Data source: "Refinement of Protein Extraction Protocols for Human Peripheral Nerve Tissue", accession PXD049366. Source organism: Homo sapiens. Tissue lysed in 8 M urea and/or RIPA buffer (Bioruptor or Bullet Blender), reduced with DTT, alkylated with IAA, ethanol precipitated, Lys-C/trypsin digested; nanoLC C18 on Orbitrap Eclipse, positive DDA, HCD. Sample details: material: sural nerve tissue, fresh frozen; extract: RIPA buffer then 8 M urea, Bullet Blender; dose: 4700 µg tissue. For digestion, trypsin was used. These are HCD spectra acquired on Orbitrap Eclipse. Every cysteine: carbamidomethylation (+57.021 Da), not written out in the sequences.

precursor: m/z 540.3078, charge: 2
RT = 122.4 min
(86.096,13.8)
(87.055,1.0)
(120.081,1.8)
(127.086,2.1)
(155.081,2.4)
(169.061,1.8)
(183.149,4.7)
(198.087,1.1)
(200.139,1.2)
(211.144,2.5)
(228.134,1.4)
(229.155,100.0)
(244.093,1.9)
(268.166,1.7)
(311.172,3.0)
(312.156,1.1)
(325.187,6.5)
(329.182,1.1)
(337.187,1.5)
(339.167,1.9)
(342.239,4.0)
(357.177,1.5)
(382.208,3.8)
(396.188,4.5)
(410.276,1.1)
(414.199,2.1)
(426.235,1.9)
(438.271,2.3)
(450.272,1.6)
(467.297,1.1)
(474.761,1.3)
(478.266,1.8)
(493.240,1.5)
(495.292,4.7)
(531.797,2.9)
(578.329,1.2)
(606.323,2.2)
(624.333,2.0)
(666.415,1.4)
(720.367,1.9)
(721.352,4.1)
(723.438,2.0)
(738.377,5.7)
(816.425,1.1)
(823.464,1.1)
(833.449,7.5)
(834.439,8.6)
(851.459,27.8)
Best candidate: EGGLGPLNIPL [almost certain, 99%]
Formula: C49H82N12O15; Calculated monoisotopic mass: 1078.6023 Da; Precursor mass error: -1.1 ppm; Share of listed intensity explained: 89%; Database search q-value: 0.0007; Protein's organism: Homo sapiens; Precursor neutral mass: 1078.601 Da; Specificity: one end was not made by the enzyme
Explained peaks:
- 229.16: y2
- 342.24: y3
- 666.42: y6
- 723.44: y7
- 244.09: b3
- 357.18: b4
- 414.20: b5
- 624.33: b7
- 738.38: b8
- 851.46: b9
- 211.14: y2-H2O
- 438.27: y4-H2O
- 169.06: b2-H2O
- 339.17: b4-H2O
- 396.19: b5-H2O
- 493.24: b6-H2O
- 606.32: b7-H2O
- 720.37: b8-H2O
- 721.35: b8-NH3
- 833.45: b9-H2O
- 834.44: b9-NH3
- 329.18: a4
- 823.46: a9
- 531.80: prec-NH3++
- 127.09: internal-GP-CO
- 155.08: internal-GP
- 200.14: internal-LN-CO
- 228.13: internal-LN
- 268.17: internal-LGP
- 325.19: internal-PLN
- 382.21: internal-GPLN
- 86.10: imm L/I
- 87.06: imm N